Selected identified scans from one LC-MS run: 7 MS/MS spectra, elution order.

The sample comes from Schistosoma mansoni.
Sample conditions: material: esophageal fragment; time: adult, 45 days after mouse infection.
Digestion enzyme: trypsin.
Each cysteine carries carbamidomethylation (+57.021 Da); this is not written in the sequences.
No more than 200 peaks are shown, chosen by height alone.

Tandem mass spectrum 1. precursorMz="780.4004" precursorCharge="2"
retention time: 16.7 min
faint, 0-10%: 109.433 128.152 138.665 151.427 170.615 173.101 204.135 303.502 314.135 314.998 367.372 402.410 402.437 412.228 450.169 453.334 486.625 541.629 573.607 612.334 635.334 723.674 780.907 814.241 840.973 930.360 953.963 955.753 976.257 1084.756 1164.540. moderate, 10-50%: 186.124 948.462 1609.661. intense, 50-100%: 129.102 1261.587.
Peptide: LGKPSEPTDTSDKGK (90%)
Chemical formula: C65H110N18O26 | Error: +1.5 ppm
Matched peaks: y(2) = 204.14, y(6) = 635.33, y(9) = 948.46, y(11) = 1164.54, y(12) = 1261.59, b(6) = 612.33, y(1)-H2O = 129.10, y(2)-H2O = 186.12, int PSE = 314.14

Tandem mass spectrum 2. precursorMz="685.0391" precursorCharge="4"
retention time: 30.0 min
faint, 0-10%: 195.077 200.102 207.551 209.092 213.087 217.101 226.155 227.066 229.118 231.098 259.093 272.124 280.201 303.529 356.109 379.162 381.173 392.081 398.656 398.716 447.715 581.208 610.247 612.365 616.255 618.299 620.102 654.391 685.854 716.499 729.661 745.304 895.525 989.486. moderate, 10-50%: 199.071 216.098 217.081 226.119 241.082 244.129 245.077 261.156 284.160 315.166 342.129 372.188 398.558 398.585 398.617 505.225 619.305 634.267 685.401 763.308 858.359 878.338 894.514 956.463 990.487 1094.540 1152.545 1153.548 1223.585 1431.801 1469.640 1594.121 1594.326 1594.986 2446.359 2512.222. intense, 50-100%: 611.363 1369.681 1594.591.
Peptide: ETEESDDKPKVEDLDEDEEDENK (90%)
Chemical formula: C109H169N27O55 | Error: +0.6 ppm
Matched peaks: y(2) = 261.16, y(4) = 505.23, y(5) = 634.27, y(6) = 763.31, y(7) = 878.34, b(2) = 231.10, y(2)-NH3 = 244.13, y(3)-H2O = 372.19, y(5)-H2O = 616.26, y(6)-H2O = 745.30, b(2)-H2O = 213.09, b(3)-H2O = 342.13

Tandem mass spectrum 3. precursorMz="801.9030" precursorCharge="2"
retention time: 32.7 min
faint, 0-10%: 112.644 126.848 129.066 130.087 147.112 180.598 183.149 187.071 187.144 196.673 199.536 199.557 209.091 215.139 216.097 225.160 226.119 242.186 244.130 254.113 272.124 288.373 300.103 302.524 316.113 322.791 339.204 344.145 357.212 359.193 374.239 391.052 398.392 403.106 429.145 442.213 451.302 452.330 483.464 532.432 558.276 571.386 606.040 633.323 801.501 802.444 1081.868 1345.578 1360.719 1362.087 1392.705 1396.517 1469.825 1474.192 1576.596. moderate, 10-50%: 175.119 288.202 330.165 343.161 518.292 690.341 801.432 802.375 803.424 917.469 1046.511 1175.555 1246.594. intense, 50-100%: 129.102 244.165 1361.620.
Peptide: IKDAEENLGDTEIR (99%)
Chemical formula: C66H111N19O27 | Error: +1.1 ppm
Matched peaks: y(1) = 175.12, y(2) = 288.20, y(4) = 518.29, y(5) = 633.32, y(6) = 690.34, y(8) = 917.47, y(9) = 1046.51, y(10) = 1175.56, y(11) = 1246.59, y(12) = 1361.62, b(2) = 242.19, b(3) = 357.21, b(2)-NH3 = 225.16, b(3)-H2O = 339.20, int DA = 187.07, int KD = 244.13, int DAE = 316.11

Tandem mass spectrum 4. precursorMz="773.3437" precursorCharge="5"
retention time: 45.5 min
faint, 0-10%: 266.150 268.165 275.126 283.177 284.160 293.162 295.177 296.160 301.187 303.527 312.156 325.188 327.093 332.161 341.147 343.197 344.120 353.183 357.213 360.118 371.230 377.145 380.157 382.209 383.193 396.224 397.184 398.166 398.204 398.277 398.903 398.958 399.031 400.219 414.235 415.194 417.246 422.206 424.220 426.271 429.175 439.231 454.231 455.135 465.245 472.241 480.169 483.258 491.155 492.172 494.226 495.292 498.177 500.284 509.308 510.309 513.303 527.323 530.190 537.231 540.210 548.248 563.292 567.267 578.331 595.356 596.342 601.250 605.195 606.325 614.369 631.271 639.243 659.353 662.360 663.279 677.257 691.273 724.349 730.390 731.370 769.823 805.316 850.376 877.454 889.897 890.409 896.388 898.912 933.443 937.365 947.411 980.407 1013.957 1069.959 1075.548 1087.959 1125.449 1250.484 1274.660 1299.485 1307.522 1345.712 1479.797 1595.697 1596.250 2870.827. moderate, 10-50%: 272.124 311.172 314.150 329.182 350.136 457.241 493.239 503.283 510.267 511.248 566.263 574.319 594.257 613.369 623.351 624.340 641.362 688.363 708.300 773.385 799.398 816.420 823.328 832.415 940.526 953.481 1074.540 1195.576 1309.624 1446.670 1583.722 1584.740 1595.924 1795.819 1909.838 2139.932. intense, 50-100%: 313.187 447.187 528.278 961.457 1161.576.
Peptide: NTIQAIPSFDFNDNM[Oxidation]NDNPDHHNNQHQNANELK (99%)
Chemical formula: C160H236N52O59S | Error: +0.9 ppm
Matched peaks: y(4) = 503.28, y(5) = 574.32, y(6) = 688.36, y(7) = 816.42, y(8) = 953.48, y(10) = 1195.58, y(11) = 1309.62, y(12) = 1446.67, y(15) = 1795.82, b(3) = 329.18, b(4) = 457.24, b(5) = 528.28, b(6) = 641.36, y(3)-H2O = 371.23, y(7)-NH3 = 799.40, y(15)-NH3²⁺ = 889.90, b(3)-H2O = 311.17, b(3)-NH3 = 312.16, b(4)-H2O = 439.23, b(5)-H2O = 510.27, b(5)-NH3 = 511.25, b(6)-H2O = 623.35, b(6)-NH3 = 624.34, a(3) = 301.19, a(5) = 500.28, a(6) = 613.37, int HH = 275.13, int IQA = 313.19, int PSF-H2O = 314.15, int TIQ-H2O = 325.19, int PSF = 332.16, int TIQ = 343.20, int NDN = 344.12, int SFD = 350.14, int DFN = 377.15, int TIQA = 414.24, int IQAI = 426.27, int NANE = 429.18, int PSFD = 447.19, int NDNM[Oxidation] = 491.16, int DFND = 492.17, int PSFDF = 594.26, int PDHHN = 601.25, int PSFDFN = 708.30, a(6) iso1 = 614.37
Probably mixed in: AEALSIETNAELER, charge 2, m/z 773.39; its peaks: b(3) = 272.12, y(3) = 417.25, b(5) = 472.24, y(6) = 731.37, y(7) = 832.42, y(8) = 961.46, y(9) = 1074.54, y(10) = 1161.58, y(11) = 1274.66

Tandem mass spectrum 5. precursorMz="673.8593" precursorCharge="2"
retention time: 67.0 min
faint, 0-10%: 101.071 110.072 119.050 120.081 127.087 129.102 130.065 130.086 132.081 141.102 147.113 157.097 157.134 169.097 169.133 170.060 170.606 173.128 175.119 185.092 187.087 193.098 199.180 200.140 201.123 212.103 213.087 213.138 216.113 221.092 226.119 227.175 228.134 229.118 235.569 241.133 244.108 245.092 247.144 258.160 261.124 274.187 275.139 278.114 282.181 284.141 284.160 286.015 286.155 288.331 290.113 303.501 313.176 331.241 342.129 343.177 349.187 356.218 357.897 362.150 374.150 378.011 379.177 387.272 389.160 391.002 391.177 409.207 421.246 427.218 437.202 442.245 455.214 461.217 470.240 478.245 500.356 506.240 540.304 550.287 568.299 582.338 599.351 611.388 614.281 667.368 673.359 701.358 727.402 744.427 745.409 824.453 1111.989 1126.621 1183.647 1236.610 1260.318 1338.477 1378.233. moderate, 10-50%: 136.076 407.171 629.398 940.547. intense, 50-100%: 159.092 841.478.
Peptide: YGWVPDELLVR (99%)
Chemical formula: C64H95N15O17 | Error: +0.7 ppm
Matched peaks: y(1) = 175.12, y(2) = 274.19, y(3) = 387.27, y(4) = 500.36, y(5) = 629.40, y(6) = 744.43, y(7) = 841.48, y(7)²⁺ = 421.25, y(8) = 940.55, y(9) = 1126.62, y(10) = 1183.65, b(2) = 221.09, b(3) = 407.17, b(4) = 506.24, y(5)-H2O = 611.39, y(6)-NH3 = 727.40, y(7)-NH3 = 824.45, b(3)-H2O = 389.16, a(2) = 193.10, a(3) = 379.18, a(4) = 478.25, int PD-CO = 185.09, int LL-CO = 199.18, int PD = 213.09, int GW-CO = 216.11, int LL = 227.18, int GW = 244.11, int WV-CO = 258.16, int WV = 286.16, int PDE = 342.13, int GWV = 343.18, int ELL = 356.22, int PDEL = 455.21, int PDELL = 568.30, int PDELLV = 667.37, imm. Y = 136.08, imm. W = 159.09

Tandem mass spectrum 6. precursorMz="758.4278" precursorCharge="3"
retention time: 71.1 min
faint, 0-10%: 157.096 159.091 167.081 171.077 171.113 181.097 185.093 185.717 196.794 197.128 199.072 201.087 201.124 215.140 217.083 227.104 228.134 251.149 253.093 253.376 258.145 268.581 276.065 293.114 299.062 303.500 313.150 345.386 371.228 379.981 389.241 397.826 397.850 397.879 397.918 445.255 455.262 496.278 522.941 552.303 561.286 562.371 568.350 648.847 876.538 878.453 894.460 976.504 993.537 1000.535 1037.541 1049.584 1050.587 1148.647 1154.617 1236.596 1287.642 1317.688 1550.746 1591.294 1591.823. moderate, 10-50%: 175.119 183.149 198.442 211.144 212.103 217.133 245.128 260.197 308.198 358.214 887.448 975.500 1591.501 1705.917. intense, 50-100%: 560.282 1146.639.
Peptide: FPLPIPPIHDPPSLTVYEIK (90%)
Chemical formula: C111H169N23O28 | Error: +4.8 ppm
Matched peaks: y(2) = 260.20, y(3) = 389.24, y(4) = 552.30, y(9) = 1049.58, y(10) = 1146.64, y(15) = 1705.92, b(2) = 245.13, b(3) = 358.21, b(4) = 455.26, b(5) = 568.35, y(3)-H2O = 371.23, a(2) = 217.13, int PLP = 308.20, int PPIH = 445.26, int PPSLT = 496.28, int PPIHD = 560.28, int PPIHD iso1 = 561.29, y(9) iso1 = 1050.59

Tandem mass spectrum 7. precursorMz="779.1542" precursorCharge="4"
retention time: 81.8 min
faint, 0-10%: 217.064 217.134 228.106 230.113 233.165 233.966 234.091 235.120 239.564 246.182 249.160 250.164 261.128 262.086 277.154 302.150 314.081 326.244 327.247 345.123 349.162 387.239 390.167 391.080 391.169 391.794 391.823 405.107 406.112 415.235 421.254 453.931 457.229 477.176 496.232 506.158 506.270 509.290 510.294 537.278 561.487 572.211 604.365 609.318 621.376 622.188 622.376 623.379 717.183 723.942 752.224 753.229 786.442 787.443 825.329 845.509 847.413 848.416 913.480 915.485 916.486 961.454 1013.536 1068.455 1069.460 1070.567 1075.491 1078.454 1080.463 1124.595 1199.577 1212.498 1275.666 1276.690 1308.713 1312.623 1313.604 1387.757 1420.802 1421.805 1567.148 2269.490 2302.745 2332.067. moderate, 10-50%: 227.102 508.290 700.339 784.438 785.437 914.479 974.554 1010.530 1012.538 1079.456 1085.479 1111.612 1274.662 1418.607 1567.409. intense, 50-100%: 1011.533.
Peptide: CTTNPNHFLINPFGLLYHEIQASSLVK (90%)
Chemical formula: C142H217N37O40S | Error: +2.3 ppm
Matched peaks: y(2) = 246.18, y(6) = 604.37, y(8) = 845.51, y(9) = 974.55, y(10) = 1111.61, y(11) = 1274.66, y(12) = 1387.76, b(2) = 262.09, b(4) = 477.18, b(7) = 825.33, b(9) = 1085.48, b(11) = 1312.62, b(3)-H2O = 345.12, b(9)-NH3 = 1068.46, a(2) = 234.09, b(9)-NH3 iso1 = 1069.46, y(11) iso1 = 1275.67
Probably mixed in: VLIMDTCEDMIPEYLSFVR, charge 3, m/z 777.71; its peaks: b(3) = 326.24, y(3) = 421.25, y(4) = 508.29, y(5) = 621.38, y(6) = 784.44, y(7) = 913.48, y(8) = 1010.53